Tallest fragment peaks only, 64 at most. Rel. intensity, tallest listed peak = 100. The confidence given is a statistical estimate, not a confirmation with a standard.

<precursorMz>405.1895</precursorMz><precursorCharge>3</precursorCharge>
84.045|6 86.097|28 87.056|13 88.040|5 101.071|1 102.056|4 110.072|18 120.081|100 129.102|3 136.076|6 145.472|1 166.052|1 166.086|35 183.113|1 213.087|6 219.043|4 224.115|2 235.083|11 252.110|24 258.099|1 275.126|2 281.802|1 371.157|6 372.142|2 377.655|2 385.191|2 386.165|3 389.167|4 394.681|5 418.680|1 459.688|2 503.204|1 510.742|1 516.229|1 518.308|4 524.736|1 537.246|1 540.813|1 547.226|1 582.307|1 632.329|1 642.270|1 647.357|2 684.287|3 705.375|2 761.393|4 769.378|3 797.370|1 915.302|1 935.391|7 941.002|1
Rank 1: NHHNERM(ox)LF, almost certain, 99%
Modified residues: oxidation on M7; Monoisotopic mass: 1212.5458 Da; Precursor mass error: +0.7 ppm
Ion assignments: 84.045 = E-18 immonium; 86.097 = L/I immonium; 87.056 = a1; 102.056 = E immonium; 110.072 = H immonium; 120.081 = F immonium; 166.086 = y1; 224.115 = a2; 235.083 = b2-17; 252.110 = b2; 275.126 = HH internal; 371.157 = b3-18; 372.142 = b3-17; 386.165 = b6-17^2+; 389.167 = b3; 394.681 = b6^2+; 459.688 = b7-17^2+; 516.229 = b8-17^2+; 518.308 = y4-64; 524.736 = b8^2+; 547.226 = NERM(ox) internal; 582.307 = y4; 761.393 = y6-64; 935.391 = b7

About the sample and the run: Organism of origin: Homo sapiens. No protease was used to prepare these peptides. The data come from orbitrap.